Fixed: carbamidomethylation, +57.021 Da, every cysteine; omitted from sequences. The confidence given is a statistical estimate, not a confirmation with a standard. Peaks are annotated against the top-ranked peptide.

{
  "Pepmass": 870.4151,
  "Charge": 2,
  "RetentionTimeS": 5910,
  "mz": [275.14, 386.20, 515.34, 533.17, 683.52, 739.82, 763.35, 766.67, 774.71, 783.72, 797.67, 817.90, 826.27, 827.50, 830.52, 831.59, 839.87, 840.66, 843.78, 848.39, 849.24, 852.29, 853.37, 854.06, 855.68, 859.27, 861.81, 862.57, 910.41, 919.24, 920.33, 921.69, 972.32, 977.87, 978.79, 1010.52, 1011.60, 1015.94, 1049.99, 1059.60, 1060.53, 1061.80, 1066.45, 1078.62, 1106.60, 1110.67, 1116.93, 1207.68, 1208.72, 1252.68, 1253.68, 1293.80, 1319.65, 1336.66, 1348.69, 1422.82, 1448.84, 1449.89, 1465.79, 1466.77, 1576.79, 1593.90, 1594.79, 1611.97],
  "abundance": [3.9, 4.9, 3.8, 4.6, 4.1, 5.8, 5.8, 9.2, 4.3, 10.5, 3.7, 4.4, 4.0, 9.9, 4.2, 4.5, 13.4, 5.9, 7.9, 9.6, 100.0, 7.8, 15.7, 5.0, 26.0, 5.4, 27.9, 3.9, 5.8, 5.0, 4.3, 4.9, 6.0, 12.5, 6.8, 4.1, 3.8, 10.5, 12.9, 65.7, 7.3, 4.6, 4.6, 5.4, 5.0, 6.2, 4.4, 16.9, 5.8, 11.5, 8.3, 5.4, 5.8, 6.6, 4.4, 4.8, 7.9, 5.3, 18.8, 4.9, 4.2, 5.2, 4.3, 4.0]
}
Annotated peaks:
- y2, 275.14
- y6, 763.35
- y7, 910.41
- y10, 1252.68
- y11++, 683.52
- y13++, 783.72
- b7, 830.52
- b9, 1078.62
- b10, 1207.68
- b11, 1336.66
- b12, 1465.79
- b13, 1593.90
- y3-H2O, 386.20
- y4-H2O, 515.34
- y11-NH3, 1348.69
- b11-NH3, 1319.65
- b12-NH3, 1448.84
- b13-NH3, 1576.79
- prec-H2O++, 861.81
- b10 13C, 1208.72
- y10 13C, 1253.68
- b12-NH3 13C, 1449.89
- b12 13C, 1466.77
- b13 13C, 1594.79
Candidate sequences: {"[Carbamyl]-MSLIGERFTEEEQK": "90%"}
Modifications: carbamylation on the N-terminus; Explained intensity: 30%; Bond coverage: 10 of 13; From protein: Uncharacterized protein YkzF (ykzF, O31697); Species: Bacillus subtilis; Measured neutral mass: 1738.816 Da; Order not fixed by the main ion series: S2-L3, G5-R7

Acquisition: In terms of species, the sample is from Bacillus subtilis subsp. subtilis str. 168. Experimental condition: strain: 168 trp+; material: cells; extract: Lys-C digest; method: LTQ Orbitrap Elite, CID. MS2 fragmentation method: CID. Fragment masses are of low resolution, good to about 0.5 m/z.